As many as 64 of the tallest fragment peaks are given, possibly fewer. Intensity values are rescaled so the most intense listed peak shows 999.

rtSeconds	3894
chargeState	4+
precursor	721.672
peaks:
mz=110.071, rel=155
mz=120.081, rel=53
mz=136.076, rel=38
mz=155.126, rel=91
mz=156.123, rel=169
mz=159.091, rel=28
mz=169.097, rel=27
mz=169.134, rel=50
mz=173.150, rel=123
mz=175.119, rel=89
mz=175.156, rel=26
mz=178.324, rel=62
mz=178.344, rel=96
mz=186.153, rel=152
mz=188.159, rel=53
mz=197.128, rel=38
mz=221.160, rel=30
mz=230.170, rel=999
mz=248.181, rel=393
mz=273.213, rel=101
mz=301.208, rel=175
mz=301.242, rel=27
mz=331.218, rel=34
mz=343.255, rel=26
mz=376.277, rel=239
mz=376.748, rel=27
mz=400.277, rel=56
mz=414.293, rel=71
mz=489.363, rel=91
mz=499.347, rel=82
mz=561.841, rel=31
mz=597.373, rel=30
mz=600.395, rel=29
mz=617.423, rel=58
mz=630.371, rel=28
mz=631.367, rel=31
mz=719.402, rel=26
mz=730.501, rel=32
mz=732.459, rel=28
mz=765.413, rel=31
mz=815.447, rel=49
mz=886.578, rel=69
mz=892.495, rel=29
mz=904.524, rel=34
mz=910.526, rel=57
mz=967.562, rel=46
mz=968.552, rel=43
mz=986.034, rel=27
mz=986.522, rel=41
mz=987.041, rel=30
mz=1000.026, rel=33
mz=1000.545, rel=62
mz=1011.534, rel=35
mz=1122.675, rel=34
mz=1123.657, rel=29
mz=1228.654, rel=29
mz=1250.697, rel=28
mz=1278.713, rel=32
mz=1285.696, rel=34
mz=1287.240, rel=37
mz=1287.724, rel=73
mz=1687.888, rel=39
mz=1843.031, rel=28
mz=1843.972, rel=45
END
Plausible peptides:
  (tmt)-ALK(tmt)DEEK(tmt)MELQEIQLK(tmt) with a sodium ion in place of a proton (+21.982 Da) (unlocalised), probable
Organism: Homo sapiens
Peak assignments:
230.170  cleaved tag
273.213  a1
301.208  b1
376.277  y1
414.293  b2
489.363  y2
561.841  y7++
600.395  y3-NH3
617.423  y3
730.501  y4
886.578  b4
1122.675  y7

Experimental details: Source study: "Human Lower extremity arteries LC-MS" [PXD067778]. Material from Homo sapiens was analysed. Sample conditions: material: lower extremity artery. The digest was prepared with trypsin. Mass spectrometer: TripleTOF 5600. Fragmentation method: HCD.